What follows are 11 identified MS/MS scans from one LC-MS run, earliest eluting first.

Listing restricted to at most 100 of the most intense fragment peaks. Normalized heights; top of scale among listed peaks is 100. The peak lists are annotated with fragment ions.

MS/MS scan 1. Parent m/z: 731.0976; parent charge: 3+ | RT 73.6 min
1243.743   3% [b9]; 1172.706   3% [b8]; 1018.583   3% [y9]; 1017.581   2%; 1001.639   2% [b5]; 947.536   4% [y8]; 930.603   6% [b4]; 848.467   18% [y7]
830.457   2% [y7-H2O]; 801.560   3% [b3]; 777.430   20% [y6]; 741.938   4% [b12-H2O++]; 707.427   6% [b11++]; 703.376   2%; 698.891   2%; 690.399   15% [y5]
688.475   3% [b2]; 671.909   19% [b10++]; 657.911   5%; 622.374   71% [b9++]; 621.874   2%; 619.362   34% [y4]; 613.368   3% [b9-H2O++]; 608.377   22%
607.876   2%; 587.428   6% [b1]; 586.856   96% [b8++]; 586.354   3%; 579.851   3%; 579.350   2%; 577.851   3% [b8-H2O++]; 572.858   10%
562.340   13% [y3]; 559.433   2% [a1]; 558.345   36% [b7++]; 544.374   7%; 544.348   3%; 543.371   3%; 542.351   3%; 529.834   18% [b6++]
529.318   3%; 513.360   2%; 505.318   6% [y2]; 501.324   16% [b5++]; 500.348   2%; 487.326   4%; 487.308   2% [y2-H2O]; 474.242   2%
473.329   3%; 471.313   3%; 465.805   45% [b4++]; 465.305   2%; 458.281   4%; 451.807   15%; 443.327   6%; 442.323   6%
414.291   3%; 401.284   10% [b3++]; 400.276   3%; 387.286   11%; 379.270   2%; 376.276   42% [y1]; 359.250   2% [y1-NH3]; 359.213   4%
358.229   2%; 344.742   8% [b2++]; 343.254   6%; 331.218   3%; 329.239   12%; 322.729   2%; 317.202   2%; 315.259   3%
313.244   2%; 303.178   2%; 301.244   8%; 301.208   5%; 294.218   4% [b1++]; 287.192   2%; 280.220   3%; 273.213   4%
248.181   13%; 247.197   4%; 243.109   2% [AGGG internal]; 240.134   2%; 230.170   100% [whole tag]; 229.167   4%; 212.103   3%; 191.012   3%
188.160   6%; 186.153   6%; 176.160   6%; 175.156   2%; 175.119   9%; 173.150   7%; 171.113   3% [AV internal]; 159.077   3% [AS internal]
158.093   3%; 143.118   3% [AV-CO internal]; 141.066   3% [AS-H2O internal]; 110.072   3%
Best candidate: [TMT6plex]-K[TMT6plex]TLEAGGGAVASAGGEK[TMT6plex] via the M+1 peak [0.99]
Chemical formula: C86[13C]12H167N22[15N]3O30 | Stretches of unproven order: none

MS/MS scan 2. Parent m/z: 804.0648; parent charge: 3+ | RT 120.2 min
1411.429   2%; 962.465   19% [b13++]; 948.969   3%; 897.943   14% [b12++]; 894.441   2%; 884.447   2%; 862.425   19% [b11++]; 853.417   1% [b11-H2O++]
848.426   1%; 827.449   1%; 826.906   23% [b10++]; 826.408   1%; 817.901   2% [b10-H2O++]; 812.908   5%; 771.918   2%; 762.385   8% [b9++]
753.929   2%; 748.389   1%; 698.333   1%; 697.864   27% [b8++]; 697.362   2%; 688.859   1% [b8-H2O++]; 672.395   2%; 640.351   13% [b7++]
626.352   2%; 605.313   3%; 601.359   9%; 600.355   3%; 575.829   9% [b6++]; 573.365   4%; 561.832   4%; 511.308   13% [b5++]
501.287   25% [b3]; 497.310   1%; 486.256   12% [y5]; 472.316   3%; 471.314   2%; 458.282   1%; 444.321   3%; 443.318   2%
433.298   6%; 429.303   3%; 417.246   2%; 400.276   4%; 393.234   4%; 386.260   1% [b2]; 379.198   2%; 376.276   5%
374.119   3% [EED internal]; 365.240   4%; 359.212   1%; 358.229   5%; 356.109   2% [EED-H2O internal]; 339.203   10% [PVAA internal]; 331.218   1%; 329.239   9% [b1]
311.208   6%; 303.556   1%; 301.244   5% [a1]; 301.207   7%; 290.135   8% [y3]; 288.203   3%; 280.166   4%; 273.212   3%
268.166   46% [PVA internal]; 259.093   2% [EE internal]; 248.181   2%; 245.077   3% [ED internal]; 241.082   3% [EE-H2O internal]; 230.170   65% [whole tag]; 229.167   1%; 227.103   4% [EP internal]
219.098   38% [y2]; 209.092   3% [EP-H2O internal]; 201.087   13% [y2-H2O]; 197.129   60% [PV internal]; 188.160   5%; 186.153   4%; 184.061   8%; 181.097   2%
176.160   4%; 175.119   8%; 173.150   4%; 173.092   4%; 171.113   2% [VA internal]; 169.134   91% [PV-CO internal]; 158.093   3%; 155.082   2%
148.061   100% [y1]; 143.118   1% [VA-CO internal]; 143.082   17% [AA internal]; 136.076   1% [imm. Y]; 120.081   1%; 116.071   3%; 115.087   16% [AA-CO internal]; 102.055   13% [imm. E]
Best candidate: [TMT6plex]-VGDYK[TMT6plex]EEDEEAAEPVAAE via the M+1 peak [0.99]
Chemical formula: C98[13C]8H163N21[15N]2O40 | Stretches of unproven order: Y4-K5, P14-V15

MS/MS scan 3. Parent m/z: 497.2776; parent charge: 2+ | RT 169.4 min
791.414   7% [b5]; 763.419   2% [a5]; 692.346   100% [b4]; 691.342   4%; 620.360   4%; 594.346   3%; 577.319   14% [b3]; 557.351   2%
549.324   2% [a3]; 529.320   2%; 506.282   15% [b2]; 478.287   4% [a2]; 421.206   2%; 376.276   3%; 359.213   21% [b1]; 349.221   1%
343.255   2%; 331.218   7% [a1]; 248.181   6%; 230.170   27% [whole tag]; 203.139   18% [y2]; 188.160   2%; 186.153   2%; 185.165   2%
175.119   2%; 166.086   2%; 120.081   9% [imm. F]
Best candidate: [TMT6plex]-EFADVLA [0.95]
Chemical formula: C43[13C]4H73N8[15N]O14 | Stretches of unproven order: L6-A7

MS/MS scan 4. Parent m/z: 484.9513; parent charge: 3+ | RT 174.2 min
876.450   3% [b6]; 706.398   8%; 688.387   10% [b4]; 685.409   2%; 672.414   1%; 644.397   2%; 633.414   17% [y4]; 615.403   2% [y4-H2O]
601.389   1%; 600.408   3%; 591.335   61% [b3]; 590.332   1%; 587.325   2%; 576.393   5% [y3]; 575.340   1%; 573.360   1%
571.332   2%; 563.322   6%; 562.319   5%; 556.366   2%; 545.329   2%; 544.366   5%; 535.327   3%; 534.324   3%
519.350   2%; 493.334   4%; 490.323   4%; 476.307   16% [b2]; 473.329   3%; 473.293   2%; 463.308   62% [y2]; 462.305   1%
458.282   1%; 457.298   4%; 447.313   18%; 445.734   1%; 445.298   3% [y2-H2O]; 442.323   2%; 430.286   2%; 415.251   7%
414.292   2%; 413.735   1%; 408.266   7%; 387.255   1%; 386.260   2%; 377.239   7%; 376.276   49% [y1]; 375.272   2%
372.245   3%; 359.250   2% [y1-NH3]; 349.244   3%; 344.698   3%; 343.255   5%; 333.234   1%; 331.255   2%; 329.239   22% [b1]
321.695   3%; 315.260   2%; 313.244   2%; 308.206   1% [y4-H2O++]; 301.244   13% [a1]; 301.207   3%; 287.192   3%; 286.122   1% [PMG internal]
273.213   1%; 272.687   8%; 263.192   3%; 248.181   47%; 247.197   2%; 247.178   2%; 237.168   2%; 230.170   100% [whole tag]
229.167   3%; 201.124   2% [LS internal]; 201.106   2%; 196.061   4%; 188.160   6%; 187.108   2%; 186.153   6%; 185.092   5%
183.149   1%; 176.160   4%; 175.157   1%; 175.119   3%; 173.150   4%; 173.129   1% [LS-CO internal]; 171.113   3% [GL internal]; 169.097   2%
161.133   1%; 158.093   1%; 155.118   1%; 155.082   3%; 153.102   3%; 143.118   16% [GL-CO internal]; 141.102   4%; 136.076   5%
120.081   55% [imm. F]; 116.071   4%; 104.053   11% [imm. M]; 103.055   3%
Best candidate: [TMT6plex]-VFDPMGLSK[TMT6plex] via the M+1 peak [0.99]
Chemical formula: C61[13C]8H112N12[15N]2O17S | Stretches of unproven order: none

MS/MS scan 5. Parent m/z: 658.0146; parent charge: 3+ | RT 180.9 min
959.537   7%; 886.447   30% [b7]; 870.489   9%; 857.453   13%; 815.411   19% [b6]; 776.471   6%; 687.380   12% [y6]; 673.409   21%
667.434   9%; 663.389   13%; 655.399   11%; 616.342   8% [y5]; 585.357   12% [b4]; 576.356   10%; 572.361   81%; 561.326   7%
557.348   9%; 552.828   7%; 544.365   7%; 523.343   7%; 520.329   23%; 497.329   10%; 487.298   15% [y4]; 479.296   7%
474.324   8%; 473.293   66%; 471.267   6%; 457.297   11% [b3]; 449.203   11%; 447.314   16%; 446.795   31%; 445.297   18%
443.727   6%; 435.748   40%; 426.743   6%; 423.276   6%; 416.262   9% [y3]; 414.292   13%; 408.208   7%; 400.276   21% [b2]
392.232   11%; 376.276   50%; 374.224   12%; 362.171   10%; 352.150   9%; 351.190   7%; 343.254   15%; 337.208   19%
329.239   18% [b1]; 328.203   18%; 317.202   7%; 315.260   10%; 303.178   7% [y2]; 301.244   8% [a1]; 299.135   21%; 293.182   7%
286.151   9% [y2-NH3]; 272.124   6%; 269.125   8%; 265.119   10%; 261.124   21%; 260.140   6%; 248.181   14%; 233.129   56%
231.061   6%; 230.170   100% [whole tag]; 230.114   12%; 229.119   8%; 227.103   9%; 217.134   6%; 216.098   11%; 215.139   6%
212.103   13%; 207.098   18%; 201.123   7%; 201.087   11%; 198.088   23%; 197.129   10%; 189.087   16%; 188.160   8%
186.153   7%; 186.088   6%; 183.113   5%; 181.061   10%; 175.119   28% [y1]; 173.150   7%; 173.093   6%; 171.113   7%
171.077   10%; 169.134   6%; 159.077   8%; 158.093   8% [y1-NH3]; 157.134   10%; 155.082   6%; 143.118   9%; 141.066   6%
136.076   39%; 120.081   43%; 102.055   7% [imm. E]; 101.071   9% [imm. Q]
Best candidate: [TMT6plex]-VAGQDDAVEAVAEAIQR via the M+1 peak [0.90]
Chemical formula: C80[13C]4H140N23[15N]O30 | Stretches of unproven order: V8-V11

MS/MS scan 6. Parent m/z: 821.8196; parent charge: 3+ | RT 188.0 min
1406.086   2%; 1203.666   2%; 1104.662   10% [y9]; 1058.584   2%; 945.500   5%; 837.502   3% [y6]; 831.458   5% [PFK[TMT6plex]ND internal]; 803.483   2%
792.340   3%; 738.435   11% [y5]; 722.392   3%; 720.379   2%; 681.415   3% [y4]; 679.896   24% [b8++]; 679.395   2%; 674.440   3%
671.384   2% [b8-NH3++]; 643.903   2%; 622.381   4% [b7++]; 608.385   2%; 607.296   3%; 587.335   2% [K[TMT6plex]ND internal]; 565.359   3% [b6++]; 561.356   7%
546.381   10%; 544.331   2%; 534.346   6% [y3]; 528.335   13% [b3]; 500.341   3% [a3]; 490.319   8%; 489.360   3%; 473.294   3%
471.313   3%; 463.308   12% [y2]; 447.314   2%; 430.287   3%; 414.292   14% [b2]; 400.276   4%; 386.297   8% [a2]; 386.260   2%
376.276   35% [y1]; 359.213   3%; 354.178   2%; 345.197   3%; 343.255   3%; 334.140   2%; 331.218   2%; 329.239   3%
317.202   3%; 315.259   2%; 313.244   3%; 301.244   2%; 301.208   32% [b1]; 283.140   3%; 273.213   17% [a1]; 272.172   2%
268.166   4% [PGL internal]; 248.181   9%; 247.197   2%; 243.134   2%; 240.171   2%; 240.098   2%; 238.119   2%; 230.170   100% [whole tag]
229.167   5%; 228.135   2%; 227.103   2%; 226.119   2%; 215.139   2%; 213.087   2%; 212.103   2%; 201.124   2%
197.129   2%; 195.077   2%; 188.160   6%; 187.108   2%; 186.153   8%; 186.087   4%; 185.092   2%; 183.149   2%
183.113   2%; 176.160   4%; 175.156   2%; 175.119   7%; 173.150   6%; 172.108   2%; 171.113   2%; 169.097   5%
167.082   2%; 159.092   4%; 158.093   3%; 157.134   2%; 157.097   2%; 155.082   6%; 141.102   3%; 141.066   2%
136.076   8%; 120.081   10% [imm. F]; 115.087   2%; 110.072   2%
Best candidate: [TMT6plex]-AINPFK[TMT6plex]NDPGLVGFASK[TMT6plex] via the M+1 peak [0.99]
Chemical formula: C106[13C]12H187N24[15N]3O29 | Stretches of unproven order: P4-K6, P9-L11

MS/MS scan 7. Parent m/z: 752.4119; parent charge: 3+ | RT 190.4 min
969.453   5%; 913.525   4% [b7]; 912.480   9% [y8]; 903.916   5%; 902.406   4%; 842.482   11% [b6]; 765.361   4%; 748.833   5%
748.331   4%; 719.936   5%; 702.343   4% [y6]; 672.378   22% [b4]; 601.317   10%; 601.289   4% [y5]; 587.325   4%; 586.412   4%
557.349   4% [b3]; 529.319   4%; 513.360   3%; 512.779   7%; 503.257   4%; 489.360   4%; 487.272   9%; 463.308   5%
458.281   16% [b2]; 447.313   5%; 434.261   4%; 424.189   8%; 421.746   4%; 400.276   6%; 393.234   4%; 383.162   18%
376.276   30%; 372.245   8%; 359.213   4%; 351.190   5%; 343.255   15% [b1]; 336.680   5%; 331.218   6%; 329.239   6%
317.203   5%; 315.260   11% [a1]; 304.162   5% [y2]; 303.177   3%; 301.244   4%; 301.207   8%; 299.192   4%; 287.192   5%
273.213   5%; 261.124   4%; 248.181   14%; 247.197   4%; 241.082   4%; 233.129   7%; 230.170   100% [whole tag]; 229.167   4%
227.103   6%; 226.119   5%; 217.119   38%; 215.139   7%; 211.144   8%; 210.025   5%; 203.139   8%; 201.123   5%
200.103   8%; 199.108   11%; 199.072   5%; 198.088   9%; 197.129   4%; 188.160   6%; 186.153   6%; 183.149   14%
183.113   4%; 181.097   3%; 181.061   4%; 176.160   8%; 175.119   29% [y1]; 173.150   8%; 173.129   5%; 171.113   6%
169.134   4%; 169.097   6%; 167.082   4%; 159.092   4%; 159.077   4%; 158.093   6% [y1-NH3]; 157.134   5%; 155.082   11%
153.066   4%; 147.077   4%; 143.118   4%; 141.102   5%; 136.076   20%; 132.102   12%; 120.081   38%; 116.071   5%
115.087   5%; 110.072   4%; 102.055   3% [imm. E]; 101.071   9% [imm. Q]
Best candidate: [TMT6plex]-IDVDLGAQSLTPITPAEER via the M+1 peak [0.99]
Chemical formula: C95[13C]4H165N24[15N]O34 | Stretches of unproven order: L5-G6, Q8-T11, P12-I13, P15-E17

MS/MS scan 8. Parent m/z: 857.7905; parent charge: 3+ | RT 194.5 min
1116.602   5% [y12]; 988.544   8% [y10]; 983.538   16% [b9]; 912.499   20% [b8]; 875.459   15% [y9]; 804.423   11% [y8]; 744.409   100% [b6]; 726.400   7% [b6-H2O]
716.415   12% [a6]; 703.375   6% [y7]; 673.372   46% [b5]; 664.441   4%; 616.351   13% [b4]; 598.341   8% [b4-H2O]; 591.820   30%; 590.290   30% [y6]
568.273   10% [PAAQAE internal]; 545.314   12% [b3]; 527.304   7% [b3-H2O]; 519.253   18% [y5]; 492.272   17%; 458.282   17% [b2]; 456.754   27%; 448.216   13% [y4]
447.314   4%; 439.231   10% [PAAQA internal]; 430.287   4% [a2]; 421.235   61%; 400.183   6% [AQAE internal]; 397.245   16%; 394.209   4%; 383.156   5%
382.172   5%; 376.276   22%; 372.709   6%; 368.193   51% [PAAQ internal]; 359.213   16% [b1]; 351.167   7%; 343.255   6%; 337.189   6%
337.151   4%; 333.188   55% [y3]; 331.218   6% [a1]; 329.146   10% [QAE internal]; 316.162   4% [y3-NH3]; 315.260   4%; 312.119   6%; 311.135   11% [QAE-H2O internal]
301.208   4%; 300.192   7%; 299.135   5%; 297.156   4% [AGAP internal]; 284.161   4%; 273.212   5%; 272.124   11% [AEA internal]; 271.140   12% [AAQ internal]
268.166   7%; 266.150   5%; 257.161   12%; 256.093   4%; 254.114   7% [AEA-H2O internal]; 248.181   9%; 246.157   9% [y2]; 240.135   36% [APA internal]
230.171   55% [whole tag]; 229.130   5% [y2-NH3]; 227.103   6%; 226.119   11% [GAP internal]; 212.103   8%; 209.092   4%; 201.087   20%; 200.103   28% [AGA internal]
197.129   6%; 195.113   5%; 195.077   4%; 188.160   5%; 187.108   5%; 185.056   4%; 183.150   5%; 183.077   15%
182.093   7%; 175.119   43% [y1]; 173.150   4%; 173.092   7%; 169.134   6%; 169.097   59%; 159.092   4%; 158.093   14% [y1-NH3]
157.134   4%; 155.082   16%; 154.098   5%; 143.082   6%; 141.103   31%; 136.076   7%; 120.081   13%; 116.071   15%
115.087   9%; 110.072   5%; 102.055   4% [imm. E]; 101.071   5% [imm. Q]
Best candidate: [TMT6plex]-EVSAGAPAAQAEAAGAIATLAADSAR via the M+2 peak [0.99]
Chemical formula: C105[13C]4H182N31[15N]O39 | Stretches of unproven order: P7-A8, Q10-A14, G15-A16

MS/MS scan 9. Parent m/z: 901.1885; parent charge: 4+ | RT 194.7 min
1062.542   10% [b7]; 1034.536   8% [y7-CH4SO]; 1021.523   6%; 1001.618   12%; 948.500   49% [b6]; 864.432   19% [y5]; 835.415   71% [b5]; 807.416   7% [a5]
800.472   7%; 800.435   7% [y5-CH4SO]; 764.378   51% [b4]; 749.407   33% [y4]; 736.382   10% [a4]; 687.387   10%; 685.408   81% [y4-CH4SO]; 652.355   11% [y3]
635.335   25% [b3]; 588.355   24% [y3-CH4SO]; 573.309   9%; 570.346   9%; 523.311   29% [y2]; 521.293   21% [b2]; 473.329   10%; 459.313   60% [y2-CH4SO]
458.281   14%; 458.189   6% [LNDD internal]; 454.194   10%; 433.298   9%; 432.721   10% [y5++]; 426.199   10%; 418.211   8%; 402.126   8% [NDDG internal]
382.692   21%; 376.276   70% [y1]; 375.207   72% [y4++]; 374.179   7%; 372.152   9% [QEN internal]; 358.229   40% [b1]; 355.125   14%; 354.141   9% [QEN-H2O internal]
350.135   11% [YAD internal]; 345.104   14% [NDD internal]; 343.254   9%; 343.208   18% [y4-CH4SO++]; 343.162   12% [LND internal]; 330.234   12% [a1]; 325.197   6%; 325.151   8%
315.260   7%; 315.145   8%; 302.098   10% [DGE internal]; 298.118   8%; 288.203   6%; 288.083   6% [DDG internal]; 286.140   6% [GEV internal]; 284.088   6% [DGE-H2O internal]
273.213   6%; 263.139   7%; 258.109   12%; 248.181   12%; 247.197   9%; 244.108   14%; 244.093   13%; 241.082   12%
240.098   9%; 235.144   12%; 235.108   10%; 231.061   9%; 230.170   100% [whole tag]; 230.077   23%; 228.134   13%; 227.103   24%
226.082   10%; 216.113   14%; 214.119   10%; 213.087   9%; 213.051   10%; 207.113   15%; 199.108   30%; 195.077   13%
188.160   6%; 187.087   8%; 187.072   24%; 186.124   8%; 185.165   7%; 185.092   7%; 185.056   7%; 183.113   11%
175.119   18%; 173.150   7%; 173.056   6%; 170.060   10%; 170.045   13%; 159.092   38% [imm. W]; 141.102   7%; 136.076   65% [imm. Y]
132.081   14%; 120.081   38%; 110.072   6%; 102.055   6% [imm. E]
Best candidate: [TMT6plex]-QYNEALNDDGEVIGWQENVVYADPEM[Oxidation]K[TMT6plex] via the M+1 peak [0.90]
Chemical formula: C152[13C]8H240N36[15N]2O54S | Stretches of unproven order: D8-A22

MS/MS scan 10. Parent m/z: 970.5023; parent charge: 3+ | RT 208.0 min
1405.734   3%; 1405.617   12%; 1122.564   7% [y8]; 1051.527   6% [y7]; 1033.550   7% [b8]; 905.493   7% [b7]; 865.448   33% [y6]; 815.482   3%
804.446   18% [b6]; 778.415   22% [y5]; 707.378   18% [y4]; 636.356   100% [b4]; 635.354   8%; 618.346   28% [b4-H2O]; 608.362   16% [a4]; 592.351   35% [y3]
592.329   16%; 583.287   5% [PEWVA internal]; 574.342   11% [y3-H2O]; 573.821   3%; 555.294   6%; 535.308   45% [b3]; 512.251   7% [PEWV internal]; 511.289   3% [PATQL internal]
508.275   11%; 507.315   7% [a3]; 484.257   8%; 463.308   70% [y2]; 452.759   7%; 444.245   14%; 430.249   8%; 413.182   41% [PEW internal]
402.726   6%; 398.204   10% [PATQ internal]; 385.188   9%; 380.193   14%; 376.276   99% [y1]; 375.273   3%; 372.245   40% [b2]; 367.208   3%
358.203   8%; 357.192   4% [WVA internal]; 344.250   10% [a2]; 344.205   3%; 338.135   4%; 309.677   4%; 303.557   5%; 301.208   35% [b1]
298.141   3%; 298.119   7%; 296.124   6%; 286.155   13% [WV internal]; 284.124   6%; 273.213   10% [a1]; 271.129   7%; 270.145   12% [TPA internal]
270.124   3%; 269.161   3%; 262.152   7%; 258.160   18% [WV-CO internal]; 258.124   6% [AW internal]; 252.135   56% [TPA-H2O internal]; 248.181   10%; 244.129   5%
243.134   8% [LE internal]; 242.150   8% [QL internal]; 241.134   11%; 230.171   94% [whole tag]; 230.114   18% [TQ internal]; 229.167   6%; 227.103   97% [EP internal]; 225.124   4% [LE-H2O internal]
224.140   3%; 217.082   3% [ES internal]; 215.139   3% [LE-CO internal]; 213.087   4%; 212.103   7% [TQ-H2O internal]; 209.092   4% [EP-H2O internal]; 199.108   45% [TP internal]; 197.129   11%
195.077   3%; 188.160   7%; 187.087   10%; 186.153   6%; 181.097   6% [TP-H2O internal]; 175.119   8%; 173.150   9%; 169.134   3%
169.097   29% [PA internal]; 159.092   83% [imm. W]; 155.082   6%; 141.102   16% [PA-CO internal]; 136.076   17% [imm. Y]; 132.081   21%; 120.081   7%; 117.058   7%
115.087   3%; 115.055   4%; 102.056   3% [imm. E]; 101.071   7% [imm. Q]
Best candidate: [TMT6plex]-AAYTPATQLEPEWVAWSADESK[TMT6plex] via the M+1 peak [0.99]
Chemical formula: C127[13C]8H200N28[15N]2O41 | Stretches of unproven order: P5-A6, L9-V14

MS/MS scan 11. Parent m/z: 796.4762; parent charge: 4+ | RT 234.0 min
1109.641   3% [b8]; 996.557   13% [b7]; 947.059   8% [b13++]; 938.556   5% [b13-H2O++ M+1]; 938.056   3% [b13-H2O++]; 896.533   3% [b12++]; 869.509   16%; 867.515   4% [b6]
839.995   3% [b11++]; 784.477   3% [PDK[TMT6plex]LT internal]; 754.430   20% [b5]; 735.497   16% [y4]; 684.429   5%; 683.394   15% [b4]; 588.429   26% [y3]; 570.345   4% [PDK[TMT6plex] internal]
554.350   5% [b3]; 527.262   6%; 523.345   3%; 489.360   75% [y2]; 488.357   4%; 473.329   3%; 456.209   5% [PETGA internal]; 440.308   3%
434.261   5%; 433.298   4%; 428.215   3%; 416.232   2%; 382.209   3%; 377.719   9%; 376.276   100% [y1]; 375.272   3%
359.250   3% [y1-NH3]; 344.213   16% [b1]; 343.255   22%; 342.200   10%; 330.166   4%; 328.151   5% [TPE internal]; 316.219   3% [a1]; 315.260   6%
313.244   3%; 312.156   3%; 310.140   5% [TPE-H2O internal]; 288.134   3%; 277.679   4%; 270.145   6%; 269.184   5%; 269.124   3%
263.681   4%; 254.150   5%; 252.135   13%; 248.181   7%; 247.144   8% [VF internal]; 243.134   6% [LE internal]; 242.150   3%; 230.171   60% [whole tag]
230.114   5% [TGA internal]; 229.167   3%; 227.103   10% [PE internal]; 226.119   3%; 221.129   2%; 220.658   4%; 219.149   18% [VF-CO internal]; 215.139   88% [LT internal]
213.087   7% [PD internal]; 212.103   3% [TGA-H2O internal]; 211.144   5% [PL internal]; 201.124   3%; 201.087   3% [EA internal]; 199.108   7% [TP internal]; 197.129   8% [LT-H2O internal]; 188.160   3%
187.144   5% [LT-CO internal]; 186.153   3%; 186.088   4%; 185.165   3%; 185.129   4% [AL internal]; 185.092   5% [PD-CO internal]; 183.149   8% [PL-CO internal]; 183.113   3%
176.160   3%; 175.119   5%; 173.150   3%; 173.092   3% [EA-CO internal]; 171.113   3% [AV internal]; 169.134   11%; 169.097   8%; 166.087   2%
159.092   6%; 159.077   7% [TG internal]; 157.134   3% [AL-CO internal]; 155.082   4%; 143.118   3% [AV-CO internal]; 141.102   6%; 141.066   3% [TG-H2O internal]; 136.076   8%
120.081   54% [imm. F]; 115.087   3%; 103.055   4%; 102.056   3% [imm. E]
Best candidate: [TMT6plex]-NPLEALELPDK[TMT6plex]LTPETGAVFVLK[TMT6plex] via the M+1 peak [0.99]
Chemical formula: C139[13C]12H248N29[15N]3O41 | Stretches of unproven order: P2-L3, P9-K11, P14-V19

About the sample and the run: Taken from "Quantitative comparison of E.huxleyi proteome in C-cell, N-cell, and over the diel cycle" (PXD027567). The sample originates from Emiliania huxleyi. Protease used: trypsin. The instrument in this experiment was Q Exactive HF; ions were fragmented by HCD.